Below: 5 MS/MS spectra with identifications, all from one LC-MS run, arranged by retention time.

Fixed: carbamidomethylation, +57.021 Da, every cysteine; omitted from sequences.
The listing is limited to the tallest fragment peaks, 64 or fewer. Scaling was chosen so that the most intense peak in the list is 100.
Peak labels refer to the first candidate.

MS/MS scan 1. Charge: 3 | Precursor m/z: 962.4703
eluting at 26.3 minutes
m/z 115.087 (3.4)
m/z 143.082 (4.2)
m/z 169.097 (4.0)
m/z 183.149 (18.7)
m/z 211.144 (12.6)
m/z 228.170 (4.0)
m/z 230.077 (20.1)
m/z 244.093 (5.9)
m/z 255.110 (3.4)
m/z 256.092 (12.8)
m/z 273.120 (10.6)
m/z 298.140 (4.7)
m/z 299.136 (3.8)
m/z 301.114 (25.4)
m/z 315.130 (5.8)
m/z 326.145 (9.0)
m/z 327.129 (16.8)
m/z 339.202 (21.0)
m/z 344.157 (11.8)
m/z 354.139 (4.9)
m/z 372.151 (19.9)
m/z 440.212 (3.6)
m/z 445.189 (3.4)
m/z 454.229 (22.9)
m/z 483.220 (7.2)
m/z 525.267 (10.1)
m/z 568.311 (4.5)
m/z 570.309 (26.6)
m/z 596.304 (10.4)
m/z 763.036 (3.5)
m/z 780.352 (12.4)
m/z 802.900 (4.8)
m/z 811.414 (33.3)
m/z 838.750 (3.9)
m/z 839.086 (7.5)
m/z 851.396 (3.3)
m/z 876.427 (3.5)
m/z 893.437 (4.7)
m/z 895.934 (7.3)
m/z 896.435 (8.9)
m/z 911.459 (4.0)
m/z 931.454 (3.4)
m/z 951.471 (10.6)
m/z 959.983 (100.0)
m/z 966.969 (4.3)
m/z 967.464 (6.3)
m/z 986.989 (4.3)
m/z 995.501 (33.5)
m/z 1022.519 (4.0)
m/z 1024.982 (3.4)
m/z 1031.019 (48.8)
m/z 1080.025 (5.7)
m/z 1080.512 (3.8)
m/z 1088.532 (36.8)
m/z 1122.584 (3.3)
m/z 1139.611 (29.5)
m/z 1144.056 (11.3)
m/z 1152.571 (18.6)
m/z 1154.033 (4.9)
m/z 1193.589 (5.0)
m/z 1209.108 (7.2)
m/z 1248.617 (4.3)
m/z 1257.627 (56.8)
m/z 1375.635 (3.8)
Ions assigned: [(1139.611, "y10"), (570.309, "y10²⁺"), (811.414, "y15²⁺"), (911.459, "y17²⁺"), (959.983, "y18²⁺"), (995.501, "y19²⁺"), (1031.019, "y20²⁺"), (1088.532, "y21²⁺"), (1152.571, "y22²⁺"), (1209.108, "y23²⁺"), (1257.627, "y24²⁺"), (230.077, "b3"), (301.114, "b4"), (372.151, "b5"), (1122.584, "y10-NH3"), (802.900, "y15-NH3²⁺"), (951.471, "y18-NH3²⁺"), (986.989, "y19-NH3²⁺"), (1080.025, "y21-NH3²⁺"), (1144.056, "y22-NH3²⁺"), (1248.617, "y24-H2O²⁺"), (354.139, "b5-H2O"), (273.120, "a4"), (344.157, "a5"), (115.087, "internal AA-CO"), (143.082, "internal AA"), (169.097, "internal AP"), (183.149, "internal PL-CO"), (211.144, "internal PL"), (244.093, "internal QD"), (298.140, "internal PAE"), (315.130, "internal QDA"), (339.202, "internal PLQ"), (454.229, "internal PLQD"), (483.220, "internal PAAQD"), (525.267, "internal PLQDA"), (596.304, "internal PLQDAA")]
Peptide matches:
* GGDAAPLQDAAPAEPAAQDAPCPASRRPK	probable
Cleavages seen: 12 of 28

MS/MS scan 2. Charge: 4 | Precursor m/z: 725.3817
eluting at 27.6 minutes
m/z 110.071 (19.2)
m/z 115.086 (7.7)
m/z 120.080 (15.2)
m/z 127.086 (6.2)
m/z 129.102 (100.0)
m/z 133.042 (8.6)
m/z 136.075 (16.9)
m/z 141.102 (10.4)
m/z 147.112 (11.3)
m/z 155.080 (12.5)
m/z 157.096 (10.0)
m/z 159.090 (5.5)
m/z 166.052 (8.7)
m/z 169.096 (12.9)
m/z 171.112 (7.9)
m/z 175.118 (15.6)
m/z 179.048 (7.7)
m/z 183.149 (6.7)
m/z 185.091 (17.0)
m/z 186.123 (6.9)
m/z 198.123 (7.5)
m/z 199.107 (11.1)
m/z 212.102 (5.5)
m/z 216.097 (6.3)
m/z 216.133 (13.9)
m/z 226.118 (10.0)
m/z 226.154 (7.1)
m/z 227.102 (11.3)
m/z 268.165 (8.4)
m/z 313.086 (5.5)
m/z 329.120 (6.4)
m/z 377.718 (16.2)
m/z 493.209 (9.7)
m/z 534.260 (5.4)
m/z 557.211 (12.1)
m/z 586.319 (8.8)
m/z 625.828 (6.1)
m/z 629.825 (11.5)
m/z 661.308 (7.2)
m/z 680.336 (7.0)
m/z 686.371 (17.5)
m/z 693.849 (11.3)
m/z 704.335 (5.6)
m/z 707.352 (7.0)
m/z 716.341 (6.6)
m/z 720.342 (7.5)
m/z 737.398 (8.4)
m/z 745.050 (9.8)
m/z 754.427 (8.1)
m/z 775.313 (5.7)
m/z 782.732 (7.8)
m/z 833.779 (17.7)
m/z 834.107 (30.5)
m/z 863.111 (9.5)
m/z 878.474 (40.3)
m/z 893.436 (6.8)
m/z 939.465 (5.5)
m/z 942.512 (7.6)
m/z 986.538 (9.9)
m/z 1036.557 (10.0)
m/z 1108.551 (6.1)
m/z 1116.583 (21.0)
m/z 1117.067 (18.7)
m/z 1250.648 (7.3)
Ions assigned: [(175.118, "y1"), (754.427, "y7"), (377.718, "y7²⁺"), (586.319, "y12²⁺"), (629.825, "y13²⁺"), (686.371, "y14²⁺"), (878.474, "y18²⁺"), (942.512, "y19²⁺"), (1036.557, "y21²⁺"), (1116.583, "y22²⁺"), (833.779, "y25³⁺"), (216.133, "b2"), (157.096, "b3²⁺"), (737.398, "y7-NH3"), (198.123, "b2-H2O"), (199.107, "b2-NH3"), (268.165, "internal PGI"), (133.042, "imm(C(cam))"), (834.107, "y25³⁺ isotope")]
Peptide matches:
* SKPSPGICTSKPSSILSGSSSVPATPGRR	probable
Cleavages seen: 12 of 28

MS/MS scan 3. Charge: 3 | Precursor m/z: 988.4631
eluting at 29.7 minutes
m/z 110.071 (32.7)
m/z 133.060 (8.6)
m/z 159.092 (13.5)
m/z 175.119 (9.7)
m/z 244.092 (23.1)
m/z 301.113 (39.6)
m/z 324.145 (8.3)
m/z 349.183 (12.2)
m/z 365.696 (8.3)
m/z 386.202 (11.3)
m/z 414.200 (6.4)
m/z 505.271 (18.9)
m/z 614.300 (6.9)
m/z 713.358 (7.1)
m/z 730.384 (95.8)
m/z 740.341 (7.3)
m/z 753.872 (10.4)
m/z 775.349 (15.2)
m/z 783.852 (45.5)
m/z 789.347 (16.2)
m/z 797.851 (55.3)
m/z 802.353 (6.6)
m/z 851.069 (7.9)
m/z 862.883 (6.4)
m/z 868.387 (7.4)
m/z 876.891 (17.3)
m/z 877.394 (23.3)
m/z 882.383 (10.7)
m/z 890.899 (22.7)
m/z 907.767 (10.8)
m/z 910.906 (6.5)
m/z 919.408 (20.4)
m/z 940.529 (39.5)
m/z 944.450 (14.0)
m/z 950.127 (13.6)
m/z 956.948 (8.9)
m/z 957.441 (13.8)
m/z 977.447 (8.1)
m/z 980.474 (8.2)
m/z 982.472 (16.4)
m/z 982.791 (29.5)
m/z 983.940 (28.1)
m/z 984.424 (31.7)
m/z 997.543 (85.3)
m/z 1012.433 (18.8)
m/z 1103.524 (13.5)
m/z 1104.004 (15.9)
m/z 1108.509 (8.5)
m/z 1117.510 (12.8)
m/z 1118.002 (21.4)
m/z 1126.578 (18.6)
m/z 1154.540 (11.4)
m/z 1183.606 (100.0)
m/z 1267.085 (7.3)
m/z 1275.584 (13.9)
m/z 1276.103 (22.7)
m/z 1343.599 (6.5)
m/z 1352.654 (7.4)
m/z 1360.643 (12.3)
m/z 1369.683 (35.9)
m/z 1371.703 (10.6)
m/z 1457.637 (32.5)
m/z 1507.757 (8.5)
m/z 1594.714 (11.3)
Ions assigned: [(175.119, "y1"), (349.183, "y3"), (505.271, "y5"), (730.384, "y7"), (365.696, "y7²⁺"), (940.529, "y9"), (997.543, "y10"), (1126.578, "y11"), (1183.606, "y12"), (1369.683, "y13"), (753.872, "y14²⁺"), (1154.540, "y23²⁺"), (1275.584, "y25²⁺"), (1360.643, "y27²⁺"), (244.092, "b2"), (301.113, "b3"), (414.200, "b4"), (1457.637, "b15"), (1594.714, "b16"), (797.851, "b16²⁺"), (890.899, "b17²⁺"), (919.408, "b18²⁺"), (983.940, "b19²⁺"), (1012.433, "b20²⁺"), (1117.510, "b22²⁺"), (713.358, "y7-NH3"), (1352.654, "y13-NH3"), (1267.085, "y25-NH3²⁺"), (980.474, "b9-NH3"), (789.347, "b16-NH3²⁺"), (882.383, "b17-NH3²⁺"), (910.906, "b18-NH3²⁺"), (1108.509, "b22-H2O²⁺"), (386.202, "a4"), (982.472, "parent-H2O³⁺"), (982.791, "parent-NH3³⁺"), (324.145, "internal HW"), (110.071, "imm(H)"), (159.092, "imm(W)")]
Peptide matches:
* DQGINQGQRSSGGGDHWGEGPLPQGVSSR	secure
Cleavages seen: 14 of 28

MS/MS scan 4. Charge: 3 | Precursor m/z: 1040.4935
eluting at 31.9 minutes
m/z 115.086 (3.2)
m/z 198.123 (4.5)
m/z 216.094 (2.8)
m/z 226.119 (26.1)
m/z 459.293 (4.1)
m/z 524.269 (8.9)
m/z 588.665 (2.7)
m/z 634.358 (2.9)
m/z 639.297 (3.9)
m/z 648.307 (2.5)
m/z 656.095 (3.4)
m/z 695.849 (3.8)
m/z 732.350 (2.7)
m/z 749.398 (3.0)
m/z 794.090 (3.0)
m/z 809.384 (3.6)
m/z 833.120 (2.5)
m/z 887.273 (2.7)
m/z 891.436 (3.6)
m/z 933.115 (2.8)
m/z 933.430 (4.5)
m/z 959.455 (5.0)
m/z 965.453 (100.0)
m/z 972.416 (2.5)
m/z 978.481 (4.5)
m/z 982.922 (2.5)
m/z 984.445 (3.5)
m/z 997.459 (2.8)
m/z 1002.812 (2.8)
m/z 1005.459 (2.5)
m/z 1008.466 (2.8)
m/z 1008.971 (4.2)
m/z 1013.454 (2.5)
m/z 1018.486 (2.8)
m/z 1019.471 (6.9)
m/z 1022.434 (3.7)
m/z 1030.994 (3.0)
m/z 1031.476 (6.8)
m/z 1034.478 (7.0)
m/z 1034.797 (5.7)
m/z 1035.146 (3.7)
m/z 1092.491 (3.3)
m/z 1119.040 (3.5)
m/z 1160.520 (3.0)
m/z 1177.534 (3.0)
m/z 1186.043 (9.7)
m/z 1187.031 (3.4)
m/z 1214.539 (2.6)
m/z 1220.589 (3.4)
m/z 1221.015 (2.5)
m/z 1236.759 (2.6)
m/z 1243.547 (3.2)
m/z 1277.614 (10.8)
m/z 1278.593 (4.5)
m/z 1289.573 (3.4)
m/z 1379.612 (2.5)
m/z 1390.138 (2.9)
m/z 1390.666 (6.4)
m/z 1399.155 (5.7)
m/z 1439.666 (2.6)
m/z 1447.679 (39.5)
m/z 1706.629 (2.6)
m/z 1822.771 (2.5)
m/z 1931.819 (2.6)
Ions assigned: [(459.293, "y4"), (891.436, "y8"), (978.481, "y9"), (1220.589, "y11"), (1277.614, "y12"), (639.297, "y12²⁺"), (1390.666, "y13"), (695.849, "y13²⁺"), (1186.043, "y22²⁺"), (1243.547, "y23²⁺"), (1399.155, "y26²⁺"), (1447.679, "y27²⁺"), (965.453, "y27³⁺"), (226.119, "b2"), (634.358, "b6"), (984.445, "y18-NH3²⁺"), (1177.534, "y22-NH3²⁺"), (1390.138, "y26-H2O²⁺"), (732.350, "b7-NH3"), (198.123, "a2"), (1034.478, "parent-H2O³⁺"), (524.269, "internal PPTLD")]
Peptide matches:
* PQPPTLDPTSTSYESQLGQNSSSEESPKK	probable
Cleavages seen: 10 of 28

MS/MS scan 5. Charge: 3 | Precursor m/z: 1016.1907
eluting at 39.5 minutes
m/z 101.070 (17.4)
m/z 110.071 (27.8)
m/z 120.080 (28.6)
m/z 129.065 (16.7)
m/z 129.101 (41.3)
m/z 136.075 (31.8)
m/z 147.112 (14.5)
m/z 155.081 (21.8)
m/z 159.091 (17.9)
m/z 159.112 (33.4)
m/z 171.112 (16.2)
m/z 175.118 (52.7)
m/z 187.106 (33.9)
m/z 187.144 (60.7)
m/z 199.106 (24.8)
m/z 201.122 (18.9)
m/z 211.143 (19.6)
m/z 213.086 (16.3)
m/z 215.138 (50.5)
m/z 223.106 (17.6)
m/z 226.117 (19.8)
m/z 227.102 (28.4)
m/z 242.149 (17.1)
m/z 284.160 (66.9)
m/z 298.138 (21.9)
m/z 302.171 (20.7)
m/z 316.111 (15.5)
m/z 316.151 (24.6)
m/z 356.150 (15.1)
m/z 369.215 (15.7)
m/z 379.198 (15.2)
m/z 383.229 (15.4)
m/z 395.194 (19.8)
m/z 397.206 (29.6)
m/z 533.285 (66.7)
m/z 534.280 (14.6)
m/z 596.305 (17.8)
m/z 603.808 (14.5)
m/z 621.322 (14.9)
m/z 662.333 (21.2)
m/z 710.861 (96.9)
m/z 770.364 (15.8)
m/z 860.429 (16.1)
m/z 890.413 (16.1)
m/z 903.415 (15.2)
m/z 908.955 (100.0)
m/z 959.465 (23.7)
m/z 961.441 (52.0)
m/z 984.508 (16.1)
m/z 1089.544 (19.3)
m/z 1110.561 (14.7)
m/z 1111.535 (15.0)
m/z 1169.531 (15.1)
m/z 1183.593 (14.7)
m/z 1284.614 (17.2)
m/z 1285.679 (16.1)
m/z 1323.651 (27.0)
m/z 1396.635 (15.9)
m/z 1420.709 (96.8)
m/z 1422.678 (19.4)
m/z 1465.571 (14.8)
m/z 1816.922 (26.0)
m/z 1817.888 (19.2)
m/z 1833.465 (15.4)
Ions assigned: [(175.118, "y1"), (533.285, "y4"), (890.413, "y7"), (961.441, "y8"), (1089.544, "y9"), (1323.651, "y11"), (662.333, "y11²⁺"), (1420.709, "y12"), (710.861, "y12²⁺"), (860.429, "y15²⁺"), (1816.922, "y16"), (908.955, "y16²⁺"), (959.465, "y17²⁺"), (215.138, "b2"), (302.171, "b3"), (316.151, "y5-NH3²⁺"), (284.160, "b3-H2O"), (383.229, "b4-H2O"), (187.144, "a2"), (129.065, "internal AG"), (159.112, "internal SV-CO"), (171.112, "internal GL"), (187.106, "internal SV"), (199.106, "internal TP"), (201.122, "internal LS"), (242.149, "internal AGL"), (369.215, "internal GLTP"), (397.206, "internal TPPT"), (101.070, "imm(Q)"), (110.071, "imm(H)"), (120.080, "imm(F)")]
Peptide matches:
* TLSVELSGTAGLTPPTTPPHKANQDNPFR	probable
Cleavages seen: 12 of 28

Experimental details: Conditions of this sample: run type: standard. The data were collected using HCD fragmentation. No biological sample was used; the peptides were synthesised.